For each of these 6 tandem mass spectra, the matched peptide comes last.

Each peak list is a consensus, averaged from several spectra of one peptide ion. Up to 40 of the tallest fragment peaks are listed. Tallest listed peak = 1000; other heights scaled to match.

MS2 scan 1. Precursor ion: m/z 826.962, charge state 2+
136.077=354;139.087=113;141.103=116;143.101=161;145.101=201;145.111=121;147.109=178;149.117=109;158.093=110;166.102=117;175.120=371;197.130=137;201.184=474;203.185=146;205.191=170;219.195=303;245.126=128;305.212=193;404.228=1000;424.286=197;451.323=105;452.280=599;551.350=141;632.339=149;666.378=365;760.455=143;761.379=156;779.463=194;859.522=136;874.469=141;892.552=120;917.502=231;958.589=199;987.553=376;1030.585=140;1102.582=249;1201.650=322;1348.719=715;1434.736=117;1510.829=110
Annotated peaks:
- y1, 175.120
- y4, 404.228
- y6, 632.339
- y7, 761.379
- y8, 874.469
- y9, 987.553
- y10, 1102.582
- y11, 1201.650
- b1, 452.280
- b2, 551.350
- b3, 666.378
- b4, 779.463
- b5, 892.552
- y1-NH3, 158.093
- y2-NH3, 245.126
- a1, 424.286
- tag ion, 305.212
Call: [iTRAQ8plex]-FVDLIEIDAASR, 0.99
Calculated mass: 1651.9088 Da; Cleavages seen: 8 of 11; Stretches of unproven order: I7-D8, A9-S11

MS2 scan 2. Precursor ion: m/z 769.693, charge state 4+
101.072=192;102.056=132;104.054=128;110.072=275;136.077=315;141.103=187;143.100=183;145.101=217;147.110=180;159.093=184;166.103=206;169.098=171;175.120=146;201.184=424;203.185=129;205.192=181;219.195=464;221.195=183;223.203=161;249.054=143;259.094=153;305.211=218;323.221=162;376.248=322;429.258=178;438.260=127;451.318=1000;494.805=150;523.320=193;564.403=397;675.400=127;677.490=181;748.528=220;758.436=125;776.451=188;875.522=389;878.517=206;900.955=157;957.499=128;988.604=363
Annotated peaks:
- y1, 451.318
- y2, 564.403
- y3, 677.490
- y4, 748.528
- b1, 376.248
- b4, 675.400
- b5, 776.451
- b6, 875.522
- b7, 988.604
- b5-H2O, 758.436
- imm(Q), 101.072
- tag ion, 305.211
Call: [iTRAQ8plex]-ALADTVLLQANVTANDAQDVALLK[iTRAQ8plex], 0.90
Calculated mass: 3074.7437 Da; Cleavages seen: 9 of 23; Stretches of unproven order: L2-D4, L8-V20

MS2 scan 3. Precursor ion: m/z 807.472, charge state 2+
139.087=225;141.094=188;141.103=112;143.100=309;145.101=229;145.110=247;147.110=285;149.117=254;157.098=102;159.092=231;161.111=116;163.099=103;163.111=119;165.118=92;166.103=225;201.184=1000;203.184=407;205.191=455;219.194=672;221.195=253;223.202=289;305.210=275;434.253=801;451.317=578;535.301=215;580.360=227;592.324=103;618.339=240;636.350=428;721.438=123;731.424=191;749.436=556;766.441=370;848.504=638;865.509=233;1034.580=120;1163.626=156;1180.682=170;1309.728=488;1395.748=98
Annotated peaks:
- y1, 451.317
- y2, 580.360
- y3, 766.441
- y4, 865.509
- y7, 1180.682
- b1, 434.253
- b2, 535.301
- b3, 636.350
- b4, 749.436
- b5, 848.504
- b6, 1034.580
- b7, 1163.626
- b3-H2O, 618.339
- b4-H2O, 731.424
- a4, 721.438
- imm(W), 159.092
- tag ion, 305.210
Call: [iTRAQ8plex]-ETTIVWEK[iTRAQ8plex], 0.99
Calculated mass: 1612.9286 Da; Cleavages seen: 7 of 7; Stretches of unproven order: none

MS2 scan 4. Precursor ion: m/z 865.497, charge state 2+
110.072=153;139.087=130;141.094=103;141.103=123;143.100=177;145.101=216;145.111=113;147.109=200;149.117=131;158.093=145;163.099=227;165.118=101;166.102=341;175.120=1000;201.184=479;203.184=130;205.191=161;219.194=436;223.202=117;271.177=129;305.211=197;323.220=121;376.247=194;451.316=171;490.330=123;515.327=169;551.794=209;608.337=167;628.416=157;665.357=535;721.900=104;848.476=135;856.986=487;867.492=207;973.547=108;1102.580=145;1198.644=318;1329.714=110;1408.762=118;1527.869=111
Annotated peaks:
- y1, 175.120
- y4, 515.327
- y5, 628.416
- y10, 1198.644
- b1, 376.247
- b6, 973.547
- b7, 1102.580
- b7++, 551.794
- b8++, 608.337
- b9, 1329.714
- b9++, 665.357
- b10++, 721.900
- y1-NH3, 158.093
- y2-NH3, 271.177
- parent-NH3++, 856.986
- tag ion, 305.211
Call: [iTRAQ8plex]-ARPESQELNILR, 0.99
Calculated mass: 1728.9789 Da; Cleavages seen: 8 of 11; Stretches of unproven order: P3-Q6

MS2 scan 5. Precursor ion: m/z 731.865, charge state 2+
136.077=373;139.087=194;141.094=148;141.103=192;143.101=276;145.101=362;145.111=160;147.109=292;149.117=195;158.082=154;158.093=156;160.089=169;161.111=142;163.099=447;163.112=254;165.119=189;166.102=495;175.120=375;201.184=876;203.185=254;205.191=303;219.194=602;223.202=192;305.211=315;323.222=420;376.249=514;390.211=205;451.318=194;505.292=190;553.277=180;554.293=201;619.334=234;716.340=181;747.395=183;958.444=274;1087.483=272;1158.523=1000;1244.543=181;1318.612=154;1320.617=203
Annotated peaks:
- y1, 175.120
- y4, 390.211
- y5, 553.277
- y6, 716.340
- y8, 958.444
- y9, 1087.483
- b1, 376.249
- b2, 505.292
- b3, 619.334
- b4, 747.395
- y1-NH3, 158.093
- imm(Y), 136.077
- tag ion, 305.211
Call: [iTRAQ8plex]-AENQYYGTGR, 0.99
Calculated mass: 1461.7155 Da; Cleavages seen: 7 of 9; Stretches of unproven order: G7-G9

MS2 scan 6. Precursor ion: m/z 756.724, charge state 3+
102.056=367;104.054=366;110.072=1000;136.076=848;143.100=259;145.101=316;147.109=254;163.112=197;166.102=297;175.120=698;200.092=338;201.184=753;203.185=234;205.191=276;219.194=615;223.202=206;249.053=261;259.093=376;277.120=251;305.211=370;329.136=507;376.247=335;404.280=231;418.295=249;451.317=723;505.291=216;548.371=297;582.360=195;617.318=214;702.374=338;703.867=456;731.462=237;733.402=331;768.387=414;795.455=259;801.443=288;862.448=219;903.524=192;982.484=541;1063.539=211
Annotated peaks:
- y1, 175.120
- y5, 617.318
- y11++, 703.867
- y12++, 768.387
- b1, 376.247
- b2, 505.291
- b4, 733.402
- b5, 862.448
- imm(E), 102.056
- imm(H), 110.072
- imm(Y), 136.076
- tag ion, 305.211
Call: [iTRAQ8plex]-AELDEYREELVSHFAR, 0.90
Calculated mass: 2267.1489 Da; Cleavages seen: 6 of 15; Stretches of unproven order: L3-D4, Y6-V11, S12-A15

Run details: Origin (species): Escherichia coli. Fragmentation type: HCD.